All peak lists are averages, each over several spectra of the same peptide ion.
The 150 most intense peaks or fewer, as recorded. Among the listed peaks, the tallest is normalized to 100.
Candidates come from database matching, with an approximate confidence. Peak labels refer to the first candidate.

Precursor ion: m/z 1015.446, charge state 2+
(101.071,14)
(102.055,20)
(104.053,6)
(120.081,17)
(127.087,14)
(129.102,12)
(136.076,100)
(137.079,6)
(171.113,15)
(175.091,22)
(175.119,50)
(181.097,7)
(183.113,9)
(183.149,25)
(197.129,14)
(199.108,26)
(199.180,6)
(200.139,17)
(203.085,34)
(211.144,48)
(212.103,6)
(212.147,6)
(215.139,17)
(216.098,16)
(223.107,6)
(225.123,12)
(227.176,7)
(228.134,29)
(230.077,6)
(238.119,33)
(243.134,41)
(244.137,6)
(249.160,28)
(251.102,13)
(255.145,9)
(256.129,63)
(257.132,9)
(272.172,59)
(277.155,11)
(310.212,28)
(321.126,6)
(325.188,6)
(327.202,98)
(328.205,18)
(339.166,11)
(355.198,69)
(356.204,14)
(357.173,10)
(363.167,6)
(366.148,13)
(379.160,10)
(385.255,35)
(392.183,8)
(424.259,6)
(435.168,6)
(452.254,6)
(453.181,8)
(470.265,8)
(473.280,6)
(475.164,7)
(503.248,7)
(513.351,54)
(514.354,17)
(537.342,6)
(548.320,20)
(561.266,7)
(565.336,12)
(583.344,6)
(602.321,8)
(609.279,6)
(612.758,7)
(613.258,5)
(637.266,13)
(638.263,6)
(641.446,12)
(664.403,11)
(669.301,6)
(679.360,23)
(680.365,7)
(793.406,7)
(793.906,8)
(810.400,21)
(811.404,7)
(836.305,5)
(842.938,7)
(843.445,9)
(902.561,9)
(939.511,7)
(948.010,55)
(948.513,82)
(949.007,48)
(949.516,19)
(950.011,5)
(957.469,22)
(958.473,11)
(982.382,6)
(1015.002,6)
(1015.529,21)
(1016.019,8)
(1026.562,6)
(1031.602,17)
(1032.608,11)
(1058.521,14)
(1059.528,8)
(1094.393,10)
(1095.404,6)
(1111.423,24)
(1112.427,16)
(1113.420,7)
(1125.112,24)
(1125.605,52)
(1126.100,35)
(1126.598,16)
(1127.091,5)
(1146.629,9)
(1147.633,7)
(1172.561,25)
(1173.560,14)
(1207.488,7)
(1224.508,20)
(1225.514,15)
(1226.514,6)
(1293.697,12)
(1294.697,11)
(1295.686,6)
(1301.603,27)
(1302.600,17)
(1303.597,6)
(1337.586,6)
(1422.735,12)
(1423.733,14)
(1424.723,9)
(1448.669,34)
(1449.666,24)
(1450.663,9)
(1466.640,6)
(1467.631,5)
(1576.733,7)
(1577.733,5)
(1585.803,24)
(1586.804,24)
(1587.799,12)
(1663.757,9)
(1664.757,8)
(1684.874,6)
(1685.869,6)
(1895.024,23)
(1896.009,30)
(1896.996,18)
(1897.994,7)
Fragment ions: y(1) +R = 175.119, y(2) +P = 272.172, y(3) +L = 385.255, y(4) +Y = 548.320, y(5) +M = 679.360, y(6) +M = 810.400, y(7) +F = 957.469, y(8) +T = 1058.521, y(9) +N = 1172.561, y(10) +E = 1301.603, y(11) +F = 1448.669, b(2) +AM = 203.085, b(3) +Y = 366.148, b(4) +S = 453.181, y(2)-NH3 = 255.145, b(4)-H2O = 435.168, a(2) = 175.091, NTF internal = 363.167, imm(E) = 102.055, imm(M) = 104.053, imm(F) = 120.081, imm(Y) = 136.076, imm(Y) isotope = 137.079, y(5) isotope = 680.365, y(6) isotope = 811.404, y(7) isotope = 958.473, y(8) isotope = 1059.528, y(9) isotope = 1173.560, y(10) isotope = 1302.600, y(10) 2nd isotope = 1303.597, y(11) isotope = 1449.666, y(11) 2nd isotope = 1450.663
Potential peptides: {"AMYSQ[Deamidated]FENTFMMYLPR": "very high, 99%"}
Modified residues: deamidation on Q5; Formula: C92H132N20O26S3; Monoisotopic mass: 2028.8784 Da; Matched intensity: 27%

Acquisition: Organism of origin: Escherichia coli. Precursors were fragmented using HCD.